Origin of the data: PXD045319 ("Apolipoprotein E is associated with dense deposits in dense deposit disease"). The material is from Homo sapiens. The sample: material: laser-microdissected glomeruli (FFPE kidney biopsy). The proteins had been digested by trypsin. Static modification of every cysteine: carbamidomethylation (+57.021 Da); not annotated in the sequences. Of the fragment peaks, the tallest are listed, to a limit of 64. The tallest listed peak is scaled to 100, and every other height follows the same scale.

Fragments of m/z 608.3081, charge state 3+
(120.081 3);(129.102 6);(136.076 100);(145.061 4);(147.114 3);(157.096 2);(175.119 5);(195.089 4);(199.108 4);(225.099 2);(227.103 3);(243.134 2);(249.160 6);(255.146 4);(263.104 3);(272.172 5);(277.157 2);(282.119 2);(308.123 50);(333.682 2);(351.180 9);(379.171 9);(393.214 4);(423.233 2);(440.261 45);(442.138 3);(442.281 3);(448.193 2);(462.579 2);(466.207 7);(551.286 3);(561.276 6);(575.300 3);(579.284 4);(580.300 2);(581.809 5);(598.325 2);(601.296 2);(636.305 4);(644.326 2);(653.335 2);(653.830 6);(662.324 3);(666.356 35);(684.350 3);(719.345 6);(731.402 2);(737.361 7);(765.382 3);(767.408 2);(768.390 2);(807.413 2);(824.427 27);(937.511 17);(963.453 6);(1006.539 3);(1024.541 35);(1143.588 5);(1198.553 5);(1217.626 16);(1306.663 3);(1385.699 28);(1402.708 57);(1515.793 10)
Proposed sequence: SGYIPSGHSLGTPEPAPR - high
Modified residues: none
Elemental formula: C80H123N23O26
Intensity explained: 74%
Bond coverage: 12 of 17
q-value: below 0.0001
Taxon: Homo sapiens
Marked peaks: 175.119 y1 | 272.172 y2 | 440.261 y4 | 666.356 y6 | 333.682 y6²⁺ | 767.408 y7 | 824.427 y8 | 937.511 y9 | 1024.541 y10 | 653.335 y13²⁺ | 1402.708 y14 | 1515.793 y15 | 145.061 b2 | 308.123 b3 | 579.284 b12²⁺ | 255.146 y2-NH3 | 423.233 y4-NH3 | 1006.539 y10-H2O | 1143.588 y11-H2O | 601.296 y12-NH3²⁺ | 644.326 y13-H2O²⁺ | 195.089 int GH | 199.108 int TP | 225.099 int HS | 227.103 int PE | 249.160 int YI-CO | 277.157 int YI | 282.119 int SGH | 379.171 int PSGH | 466.207 int PSGHS | 136.076 immonium Y